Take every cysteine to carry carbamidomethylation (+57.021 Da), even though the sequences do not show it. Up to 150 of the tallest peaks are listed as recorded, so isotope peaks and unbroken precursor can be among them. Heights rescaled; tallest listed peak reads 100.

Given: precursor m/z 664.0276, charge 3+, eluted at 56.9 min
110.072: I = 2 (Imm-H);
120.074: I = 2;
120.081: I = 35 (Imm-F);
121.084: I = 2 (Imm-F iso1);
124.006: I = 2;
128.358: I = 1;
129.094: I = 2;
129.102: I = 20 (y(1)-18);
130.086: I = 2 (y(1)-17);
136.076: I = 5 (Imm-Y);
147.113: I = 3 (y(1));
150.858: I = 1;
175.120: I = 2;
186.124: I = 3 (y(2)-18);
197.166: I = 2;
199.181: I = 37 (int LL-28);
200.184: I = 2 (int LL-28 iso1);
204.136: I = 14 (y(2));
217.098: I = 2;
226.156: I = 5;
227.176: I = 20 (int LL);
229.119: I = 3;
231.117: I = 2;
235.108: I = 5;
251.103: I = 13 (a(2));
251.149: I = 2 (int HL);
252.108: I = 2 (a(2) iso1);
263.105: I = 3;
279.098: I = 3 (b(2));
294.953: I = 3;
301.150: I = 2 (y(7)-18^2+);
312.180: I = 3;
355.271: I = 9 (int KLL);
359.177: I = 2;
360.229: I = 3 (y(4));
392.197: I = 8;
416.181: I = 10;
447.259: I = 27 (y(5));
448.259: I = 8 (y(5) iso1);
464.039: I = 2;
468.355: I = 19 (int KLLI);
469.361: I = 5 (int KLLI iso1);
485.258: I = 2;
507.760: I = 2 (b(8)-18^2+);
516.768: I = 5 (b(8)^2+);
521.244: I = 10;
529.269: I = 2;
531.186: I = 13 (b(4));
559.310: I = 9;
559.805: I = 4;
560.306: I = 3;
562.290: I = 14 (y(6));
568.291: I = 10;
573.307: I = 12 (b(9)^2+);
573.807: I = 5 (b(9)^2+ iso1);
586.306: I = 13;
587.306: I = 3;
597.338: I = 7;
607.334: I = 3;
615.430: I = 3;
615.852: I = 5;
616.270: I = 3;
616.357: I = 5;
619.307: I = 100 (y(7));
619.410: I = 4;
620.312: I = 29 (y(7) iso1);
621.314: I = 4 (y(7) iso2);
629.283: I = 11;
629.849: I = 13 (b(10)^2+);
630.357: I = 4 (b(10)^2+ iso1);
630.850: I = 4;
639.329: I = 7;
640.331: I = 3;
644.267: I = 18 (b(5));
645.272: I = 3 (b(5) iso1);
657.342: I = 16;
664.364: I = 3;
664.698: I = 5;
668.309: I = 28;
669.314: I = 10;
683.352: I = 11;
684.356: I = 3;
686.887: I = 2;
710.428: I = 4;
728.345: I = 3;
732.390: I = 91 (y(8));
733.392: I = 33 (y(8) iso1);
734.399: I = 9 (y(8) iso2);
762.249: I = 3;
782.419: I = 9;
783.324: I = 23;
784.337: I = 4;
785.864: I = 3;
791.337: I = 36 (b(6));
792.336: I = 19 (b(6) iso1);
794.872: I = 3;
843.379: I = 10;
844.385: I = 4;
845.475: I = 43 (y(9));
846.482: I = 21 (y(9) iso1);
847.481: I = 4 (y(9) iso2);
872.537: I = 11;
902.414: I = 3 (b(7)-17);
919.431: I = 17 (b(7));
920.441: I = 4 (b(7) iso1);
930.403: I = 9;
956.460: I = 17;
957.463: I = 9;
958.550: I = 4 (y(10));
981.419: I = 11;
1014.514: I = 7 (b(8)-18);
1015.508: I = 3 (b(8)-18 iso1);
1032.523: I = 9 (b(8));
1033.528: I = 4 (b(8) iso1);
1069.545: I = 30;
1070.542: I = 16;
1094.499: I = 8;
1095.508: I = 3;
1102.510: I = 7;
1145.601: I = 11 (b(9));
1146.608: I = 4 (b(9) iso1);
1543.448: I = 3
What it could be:
1. DYDHLFKLLIIGDSGVGK [99%]
Molecular formula: C92H144N22O27 | Mass error: +1.9 ppm | Backbone bonds with an ion: 14 of 17

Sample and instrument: The sample analysed here came from Homo sapiens. The peptides result from digestion with trypsin. The spectra were recorded with HCD fragmentation.